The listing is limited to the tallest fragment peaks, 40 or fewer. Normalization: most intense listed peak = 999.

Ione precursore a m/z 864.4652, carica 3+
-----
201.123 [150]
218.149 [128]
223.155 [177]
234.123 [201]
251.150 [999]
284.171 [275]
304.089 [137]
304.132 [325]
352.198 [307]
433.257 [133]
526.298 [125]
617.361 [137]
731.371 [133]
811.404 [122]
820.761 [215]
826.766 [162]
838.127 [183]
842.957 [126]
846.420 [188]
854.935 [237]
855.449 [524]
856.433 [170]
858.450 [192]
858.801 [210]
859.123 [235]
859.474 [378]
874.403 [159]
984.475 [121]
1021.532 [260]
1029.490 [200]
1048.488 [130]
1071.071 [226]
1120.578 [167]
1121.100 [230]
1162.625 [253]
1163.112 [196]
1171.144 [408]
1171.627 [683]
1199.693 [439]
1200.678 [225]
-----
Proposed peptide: IHTVVELDENNKPHQVVILEHK
Assignment confidence: good
Next best: none
Modified residues: none; Chemical formula: C115H187N33O35; Calculated monoisotopic mass: 2590.3867 Da; Intensity explained: 41%; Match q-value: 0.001; Measured neutral mass: 2590.374 Da; Order not shown by the fragments: I1-H2, E6-D8, E9-K12, P13-I18, L19-E20, H21-K22
Marked peaks: y2 284.171 | y4 526.298 | y10 1199.693 | y14 2+ 842.957 | y17 2+ 1021.532 | y18 2+ 1071.071 | y20 2+ 1171.144 | b2 251.150 | b3 352.198 | y20-NH3 2+ 1162.625 | b4-H2O 433.257 | a2 223.155 | precursor-NH3 3+ 858.801 | TV internal 201.123

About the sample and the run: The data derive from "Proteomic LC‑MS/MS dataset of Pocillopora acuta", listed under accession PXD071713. Source organism: Pocillopora acuta. Enzyme used for proteolysis: trypsin. MS2 spectra: HCD, acquired on Q Exactive HF.